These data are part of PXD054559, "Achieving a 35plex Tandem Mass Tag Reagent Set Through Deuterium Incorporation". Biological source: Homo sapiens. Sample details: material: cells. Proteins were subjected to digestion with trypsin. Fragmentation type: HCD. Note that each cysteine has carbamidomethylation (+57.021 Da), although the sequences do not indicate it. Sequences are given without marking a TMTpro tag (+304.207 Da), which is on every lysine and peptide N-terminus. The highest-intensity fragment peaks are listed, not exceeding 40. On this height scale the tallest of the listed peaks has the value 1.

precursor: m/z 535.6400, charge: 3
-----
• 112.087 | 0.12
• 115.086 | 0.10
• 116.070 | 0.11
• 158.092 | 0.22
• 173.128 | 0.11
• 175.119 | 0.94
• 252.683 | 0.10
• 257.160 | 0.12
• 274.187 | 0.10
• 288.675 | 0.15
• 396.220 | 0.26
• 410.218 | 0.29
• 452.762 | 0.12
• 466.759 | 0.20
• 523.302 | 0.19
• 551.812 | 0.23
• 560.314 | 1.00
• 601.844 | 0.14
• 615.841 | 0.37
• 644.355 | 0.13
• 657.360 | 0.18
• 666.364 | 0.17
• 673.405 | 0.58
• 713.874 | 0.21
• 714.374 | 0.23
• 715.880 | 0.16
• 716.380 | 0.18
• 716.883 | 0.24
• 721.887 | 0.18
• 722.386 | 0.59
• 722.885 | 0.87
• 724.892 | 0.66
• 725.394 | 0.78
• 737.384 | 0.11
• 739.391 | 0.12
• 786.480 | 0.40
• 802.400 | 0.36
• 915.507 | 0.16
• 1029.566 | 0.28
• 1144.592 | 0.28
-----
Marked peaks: {"175.12": "y1 +R", "274.19": "y2 +V", "560.31": "y5 +GQT", "786.48": "y7 +LI", "1029.57": "y9 +NE", "1144.59": "y10 +D", "288.68": "b2^2+ +RD", "410.22": "b4^2+ +NE", "466.76": "b5^2+ +L", "523.30": "b6^2+ +I", "551.81": "b7^2+ +G", "615.84": "b8^2+ +Q", "666.36": "b9^2+ +T", "158.09": "y1-17", "257.16": "y2-17", "802.40": "b4-17", "657.36": "b9-18^2+", "112.09": "immonium R-17"}
Rank 1: RDNELIGQTVR (99%)
Mods: only the fixed ones | Formula: C61[13C]7H118N20[15N]2O22 | Calculated monoisotopic mass: 1603.8967 Da | Precursor error: +0.9 ppm | Bonds covered: 9 of 10 | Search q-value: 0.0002 | From protein: Transcription elongation factor SPT5 (SUPT5H, O00267) | Species: Homo sapiens | Neutral mass: 1603.898 Da